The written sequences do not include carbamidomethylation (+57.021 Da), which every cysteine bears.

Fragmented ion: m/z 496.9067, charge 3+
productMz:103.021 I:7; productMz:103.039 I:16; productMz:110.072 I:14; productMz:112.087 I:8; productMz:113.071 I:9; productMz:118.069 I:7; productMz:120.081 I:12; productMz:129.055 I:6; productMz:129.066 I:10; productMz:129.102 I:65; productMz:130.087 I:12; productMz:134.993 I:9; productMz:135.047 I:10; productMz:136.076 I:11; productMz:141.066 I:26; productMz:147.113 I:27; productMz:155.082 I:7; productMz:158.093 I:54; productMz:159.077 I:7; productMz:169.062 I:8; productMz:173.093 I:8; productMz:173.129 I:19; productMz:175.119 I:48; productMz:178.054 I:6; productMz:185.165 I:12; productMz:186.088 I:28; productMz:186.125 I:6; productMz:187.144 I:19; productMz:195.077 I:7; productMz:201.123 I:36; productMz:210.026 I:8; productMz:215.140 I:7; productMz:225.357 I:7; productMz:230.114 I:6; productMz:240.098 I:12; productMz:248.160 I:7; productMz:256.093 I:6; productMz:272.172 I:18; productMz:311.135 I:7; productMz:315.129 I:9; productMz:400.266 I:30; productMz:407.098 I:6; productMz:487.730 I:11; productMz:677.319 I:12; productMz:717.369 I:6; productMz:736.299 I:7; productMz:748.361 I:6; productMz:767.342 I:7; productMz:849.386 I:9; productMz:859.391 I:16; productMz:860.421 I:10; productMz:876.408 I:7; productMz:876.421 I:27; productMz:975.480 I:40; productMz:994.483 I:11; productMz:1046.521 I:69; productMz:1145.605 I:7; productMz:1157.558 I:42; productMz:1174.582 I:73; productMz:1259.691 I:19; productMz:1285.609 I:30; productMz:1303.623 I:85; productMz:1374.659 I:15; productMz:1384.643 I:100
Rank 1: NAEQAVSAEERER
Confidence in the match: confident
Other contenders: none
Mods: none; Formula: C58H97N21O25; Mass error: +1.2 ppm; Cleavages seen: 7 of 12; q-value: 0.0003; Protein's organism: Saccharomyces cerevisiae; Order taken from the database: S7-E12
Peak labels:
productMz:103.021 I:7 ann:?; productMz:103.039 I:16 ann:?; productMz:110.072 I:14 ann:?; productMz:112.087 I:8 ann:R-NH3 immonium; productMz:113.071 I:9 ann:?; productMz:118.069 I:7 ann:?; productMz:120.081 I:12 ann:?; productMz:129.055 I:6 ann:?; productMz:129.066 I:10 ann:?; productMz:129.102 I:65 ann:?; productMz:130.087 I:12 ann:?; productMz:134.993 I:9 ann:?; productMz:135.047 I:10 ann:?; productMz:136.076 I:11 ann:?; productMz:141.066 I:26 ann:internal SA-H2O; productMz:147.113 I:27 ann:?; productMz:155.082 I:7 ann:?; productMz:158.093 I:54 ann:a2+; productMz:159.077 I:7 ann:internal SA; productMz:169.062 I:8 ann:b2-NH3+; productMz:173.093 I:8 ann:?; productMz:173.129 I:19 ann:?; productMz:175.119 I:48 ann:y1+; productMz:178.054 I:6 ann:?; productMz:185.165 I:12 ann:?; productMz:186.088 I:28 ann:b2+; productMz:186.125 I:6 ann:?; productMz:187.144 I:19 ann:?; productMz:195.077 I:7 ann:?; productMz:201.123 I:36 ann:?; productMz:210.026 I:8 ann:?; productMz:215.140 I:7 ann:?; productMz:225.357 I:7 ann:?; productMz:230.114 I:6 ann:?; productMz:240.098 I:12 ann:?; productMz:248.160 I:7 ann:?; productMz:256.093 I:6 ann:?; productMz:272.172 I:18 ann:?; productMz:311.135 I:7 ann:?; productMz:315.129 I:9 ann:b3+; productMz:400.266 I:30 ann:?; productMz:407.098 I:6 ann:?; productMz:487.730 I:11 ann:?; productMz:677.319 I:12 ann:?; productMz:717.369 I:6 ann:?; productMz:736.299 I:7 ann:?; productMz:748.361 I:6 ann:?; productMz:767.342 I:7 ann:?; productMz:849.386 I:9 ann:?; productMz:859.391 I:16 ann:y7-NH3+; productMz:860.421 I:10 ann:?; productMz:876.408 I:7 ann:?; productMz:876.421 I:27 ann:y7+; productMz:975.480 I:40 ann:y8+; productMz:994.483 I:11 ann:?; productMz:1046.521 I:69 ann:y9+; productMz:1145.605 I:7 ann:?; productMz:1157.558 I:42 ann:y10-NH3+; productMz:1174.582 I:73 ann:y10+; productMz:1259.691 I:19 ann:?; productMz:1285.609 I:30 ann:y11-H2O+; productMz:1303.623 I:85 ann:y11+; productMz:1374.659 I:15 ann:y12+; productMz:1384.643 I:100 ann:?

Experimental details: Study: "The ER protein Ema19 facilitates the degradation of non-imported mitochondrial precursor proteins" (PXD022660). The study's record names Chlamydomonas reinhardtii and Saccharomyces cerevisiae. Recorded for this sample: material: cell lysate; medium: full medium with 2% glucose; extract: GFP-Trap co-immunoprecipitation, on-bead tryptic digest. The peptides come from proteins digested with trypsin. For these measurements the instrument was Q Exactive HF. Fragment peaks have been charge-reduced to 1+ wherever their charge could be determined.